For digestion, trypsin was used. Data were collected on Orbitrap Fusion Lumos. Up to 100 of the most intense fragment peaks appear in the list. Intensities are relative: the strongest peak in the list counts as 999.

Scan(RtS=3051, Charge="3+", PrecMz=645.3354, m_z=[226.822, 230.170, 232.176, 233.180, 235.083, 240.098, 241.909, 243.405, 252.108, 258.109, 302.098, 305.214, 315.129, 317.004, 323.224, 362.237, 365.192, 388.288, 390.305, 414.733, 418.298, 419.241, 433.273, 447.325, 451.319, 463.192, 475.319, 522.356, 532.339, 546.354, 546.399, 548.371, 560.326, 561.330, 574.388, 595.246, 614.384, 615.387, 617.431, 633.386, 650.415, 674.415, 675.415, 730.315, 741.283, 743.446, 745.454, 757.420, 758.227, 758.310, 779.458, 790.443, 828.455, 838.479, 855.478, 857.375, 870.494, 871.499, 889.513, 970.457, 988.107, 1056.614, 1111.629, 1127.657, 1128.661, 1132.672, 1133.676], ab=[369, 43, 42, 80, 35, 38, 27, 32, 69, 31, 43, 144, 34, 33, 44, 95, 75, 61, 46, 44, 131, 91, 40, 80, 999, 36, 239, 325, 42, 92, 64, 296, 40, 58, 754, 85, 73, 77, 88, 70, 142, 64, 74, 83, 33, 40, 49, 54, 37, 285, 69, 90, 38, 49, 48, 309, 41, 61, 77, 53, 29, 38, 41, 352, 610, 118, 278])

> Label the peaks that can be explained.
451.319 y1+ | 522.356 y2+ | 650.415 y3+ | 779.458 y4+ | 252.108 b2+ | 365.192 b3+ | 595.246 b5+ | 758.310 b6+ | 857.375 b7+ | 970.457 b8+ | 633.386 y3-NH3+ | 889.513 y5-H2O+ | 235.083 b2-NH3+ | 463.192 b4-NH3+ | 741.283 b6-NH3+ | 730.315 a6+ | 315.129 internal-GQE | 305.214 tag ion

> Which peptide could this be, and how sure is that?
#1 NHLDDYVIGQEQAK[TMTpro]	0.99

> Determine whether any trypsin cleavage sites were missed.
It has none.

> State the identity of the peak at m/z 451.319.
m/z 451.319, ion y1+, the last residue (K), charge 1+.